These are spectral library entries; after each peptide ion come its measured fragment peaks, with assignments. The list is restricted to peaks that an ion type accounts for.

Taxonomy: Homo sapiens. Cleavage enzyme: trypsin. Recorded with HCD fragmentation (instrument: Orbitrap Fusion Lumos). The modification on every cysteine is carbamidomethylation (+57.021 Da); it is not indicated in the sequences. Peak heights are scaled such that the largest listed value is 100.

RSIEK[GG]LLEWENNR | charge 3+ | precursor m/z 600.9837
159.0906 8 imm(W)
173.1275 6 internal SI-CO
175.1180 7 y1
201.1225 5 internal SI
215.1377 4 internal IE-CO
243.1326 5 internal IE
289.1609 5 y2
329.2297 5 a3
351.1540 10 y5-NH3^2
356.2301 3 internal K[GG]L
357.2248 9 b3
364.7065 7 b5^2
403.2041 16 y3
421.2478 6 b6^2
468.7861 5 b7-H2O^2
477.7845 4 b7^2
486.2666 31 b4
532.2458 37 y4
542.3084 3 b8^2
701.2984 3 y5-NH3
718.3248 97 y5
728.4028 31 b5
813.4920 18 a6
829.3550 17 y6-H2O
841.4867 28 b6
847.3666 100 y6
926.5719 4 a7
954.5678 6 b7
960.4512 49 y7
1073.5315 15 y8
1083.6136 14 b8
ID confidence: high, 99%

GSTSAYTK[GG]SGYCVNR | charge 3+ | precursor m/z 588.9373
228.0992 10 b3-H2O
289.1609 23 y2
330.1776 12 internal K[GG]S
388.2320 16 y3
548.2641 39 y4
549.2598 22 y8^2
599.7841 25 y9^2
681.3221 14 y10^2
711.3281 24 y5
768.3488 50 y6
855.3765 100 y7
1097.5220 20 y8
ID confidence: high, 99%